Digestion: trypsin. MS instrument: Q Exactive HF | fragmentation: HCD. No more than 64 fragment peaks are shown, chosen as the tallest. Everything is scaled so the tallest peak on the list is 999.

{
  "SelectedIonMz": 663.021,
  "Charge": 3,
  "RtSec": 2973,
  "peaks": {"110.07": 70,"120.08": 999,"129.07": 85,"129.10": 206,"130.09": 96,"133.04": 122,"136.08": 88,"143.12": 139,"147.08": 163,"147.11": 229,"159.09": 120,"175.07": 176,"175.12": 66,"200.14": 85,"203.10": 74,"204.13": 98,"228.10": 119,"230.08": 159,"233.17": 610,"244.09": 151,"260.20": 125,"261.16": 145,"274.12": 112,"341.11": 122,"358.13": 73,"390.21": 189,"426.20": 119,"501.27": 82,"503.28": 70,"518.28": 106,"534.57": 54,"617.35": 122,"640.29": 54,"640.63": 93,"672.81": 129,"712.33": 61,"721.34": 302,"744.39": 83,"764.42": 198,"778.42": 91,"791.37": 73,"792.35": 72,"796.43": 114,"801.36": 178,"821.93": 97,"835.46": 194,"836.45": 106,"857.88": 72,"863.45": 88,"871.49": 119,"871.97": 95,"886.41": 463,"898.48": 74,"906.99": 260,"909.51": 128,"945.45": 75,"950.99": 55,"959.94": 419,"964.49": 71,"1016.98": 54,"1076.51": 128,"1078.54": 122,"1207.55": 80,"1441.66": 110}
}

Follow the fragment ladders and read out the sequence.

The 3+ precursor at m/z 663.021 corresponds to a neutral mass of 1986.041 Da.

y series, read from the C-terminus, beginning at water plus a proton (19.018):
y1 147.11: +128.09 = K
y2 260.20: +113.09 = L/I
y4 518.28: +258.08 = possibly E + E
y5 617.35: +99.07 = V
y6 764.42: +147.07 = F
y7 835.46: +71.04 = A
y8 964.49: +129.03 = E
y9 1078.54: +114.05 = N
How far from the last y ion to MH+? 908.51 = residues left unassigned

From the N-terminus, the b series, with one proton (1.007) as its origin:
b2 175.07: +174.06 = possibly S + S
b 501.27: +326.20 = residues left unassigned
b 796.43: +295.16 = residues left unassigned
b 909.51: +113.08 = L/I

These steps get as far as <gap 174.06><gap 326.20><gap 295.16>LNEAFV<gap 258.08>LK, leaving the gaps open. I and L are not distinguished.

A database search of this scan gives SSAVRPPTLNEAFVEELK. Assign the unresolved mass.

174.06 = SS (calculated 174.064)
326.20 = AVR (calculated 326.207)
295.16 = PPT (calculated 295.153)
258.08 = EE (calculated 258.085)
The peptide's calculated mass is 1986.042 Da.

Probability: 99%
Peak assignments: imm(F) (120.08); y1-H2O+ (129.10); y1-NH3+ (130.09); a2+ (147.08); y1+ (147.11); b2+ (175.07); b3-H2O+ (228.10); y2+ (260.20); b5+ (501.27); b10-H2O++ (503.28); y4+ (518.28); y5+ (617.35); y6+ (764.42); b8-H2O+ (778.42); b8+ (796.43); y14++ (821.93); y7+ (835.46); y15++ (871.49); y16-NH3++ (898.48); y16++ (906.99); b9+ (909.51); y8+ (964.49); y9+ (1078.54)